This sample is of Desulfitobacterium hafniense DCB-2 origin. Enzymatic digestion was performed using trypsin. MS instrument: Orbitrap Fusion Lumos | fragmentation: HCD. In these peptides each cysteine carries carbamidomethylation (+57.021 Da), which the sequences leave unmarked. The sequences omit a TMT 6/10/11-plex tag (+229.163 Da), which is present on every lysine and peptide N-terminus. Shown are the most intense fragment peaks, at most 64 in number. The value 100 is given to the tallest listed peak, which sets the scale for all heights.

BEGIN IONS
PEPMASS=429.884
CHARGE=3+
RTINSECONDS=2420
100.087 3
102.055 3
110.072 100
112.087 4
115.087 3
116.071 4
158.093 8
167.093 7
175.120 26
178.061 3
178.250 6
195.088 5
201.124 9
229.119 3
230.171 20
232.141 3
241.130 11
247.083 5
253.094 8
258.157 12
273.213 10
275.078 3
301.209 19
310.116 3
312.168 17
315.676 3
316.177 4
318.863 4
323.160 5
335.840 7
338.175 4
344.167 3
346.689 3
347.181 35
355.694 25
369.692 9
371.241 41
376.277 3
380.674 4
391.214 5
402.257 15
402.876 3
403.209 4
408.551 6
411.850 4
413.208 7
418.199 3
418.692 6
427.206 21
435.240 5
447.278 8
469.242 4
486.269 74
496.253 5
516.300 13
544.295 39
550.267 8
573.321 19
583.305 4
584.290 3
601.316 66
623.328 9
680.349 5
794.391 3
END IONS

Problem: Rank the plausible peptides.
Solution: AENGHDLM[+15.9949]R
Match probability: 98%
Not ruled out: none close

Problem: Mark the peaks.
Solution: {"102.06": "immonium E", "110.07": "immonium H", "112.09": "immonium R-NH3", "158.09": "y1-NH3", "167.09": "GH-CO internal", "175.12": "y1", "195.09": "GH internal", "201.12": "DL-CO internal", "229.12": "DL internal", "230.17": "tag ion", "253.09": "HD internal", "258.16": "y2-CH4SO", "273.21": "a1", "301.21": "b1", "310.12": "GHD internal", "312.17": "y5-CH4SO++", "344.17": "y5++", "369.69": "b5++", "371.24": "y3-CH4SO", "402.26": "a2", "408.55": "precursor-CH4SO+++", "418.20": "b6-H2O++", "418.69": "b6-NH3++", "427.21": "b6++", "435.24": "y3", "486.27": "y4-CH4SO", "516.30": "a3", "544.30": "b3", "550.27": "y4", "573.32": "a4", "583.31": "b4-H2O", "584.29": "b4-NH3", "601.32": "b4", "623.33": "y5-CH4SO", "680.35": "y6-CH4SO", "794.39": "y7-CH4SO"}

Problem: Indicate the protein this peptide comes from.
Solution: Fumarate reductase/succinate dehydrogenase flavoprotein domain protein (Dhaf_2057, B8FRV6), residues 484 to 492.

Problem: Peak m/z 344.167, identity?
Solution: m/z 344.167: y5++, the last 5 residues (HDLMR), charge 2+.

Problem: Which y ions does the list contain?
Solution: y1, y3, y4 and y5.